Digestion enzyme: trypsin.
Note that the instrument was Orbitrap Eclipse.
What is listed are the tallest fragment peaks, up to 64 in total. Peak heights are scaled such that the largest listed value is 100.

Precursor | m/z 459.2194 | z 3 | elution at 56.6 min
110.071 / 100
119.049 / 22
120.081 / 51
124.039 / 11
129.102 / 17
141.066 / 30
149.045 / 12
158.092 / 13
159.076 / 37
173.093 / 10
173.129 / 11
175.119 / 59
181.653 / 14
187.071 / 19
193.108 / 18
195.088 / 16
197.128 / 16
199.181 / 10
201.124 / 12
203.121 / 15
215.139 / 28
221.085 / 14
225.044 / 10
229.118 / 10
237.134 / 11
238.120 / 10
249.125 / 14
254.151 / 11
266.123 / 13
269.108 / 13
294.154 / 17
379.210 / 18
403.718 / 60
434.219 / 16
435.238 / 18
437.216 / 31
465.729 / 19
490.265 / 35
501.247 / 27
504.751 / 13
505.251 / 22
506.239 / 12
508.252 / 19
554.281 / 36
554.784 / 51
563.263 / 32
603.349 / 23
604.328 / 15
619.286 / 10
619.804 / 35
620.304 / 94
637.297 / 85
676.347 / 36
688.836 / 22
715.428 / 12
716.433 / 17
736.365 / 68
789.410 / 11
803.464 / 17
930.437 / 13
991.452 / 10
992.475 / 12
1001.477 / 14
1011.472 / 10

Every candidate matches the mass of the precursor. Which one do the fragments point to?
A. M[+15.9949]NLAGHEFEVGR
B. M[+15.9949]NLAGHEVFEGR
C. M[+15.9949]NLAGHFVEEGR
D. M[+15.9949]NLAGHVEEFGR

Candidate D. b and y ion matches: 7 for A, 8 for B, 7 for C and 10 for D.

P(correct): 0.99
Interpreted peaks: 110.071 -> imm(H) | 120.081 -> imm(F) | 158.092 -> y1-NH3 | 175.119 -> y1 | 266.123 -> internal-AGH | 294.154 -> internal-GHV | 379.210 -> y3 | 437.216 -> y7++ | 465.729 -> y8++ | 501.247 -> y9++ | 508.252 -> y4 | 619.286 -> y5-H2O | 637.297 -> y5 | 736.365 -> y6 | 930.437 -> y8 | 1001.477 -> y9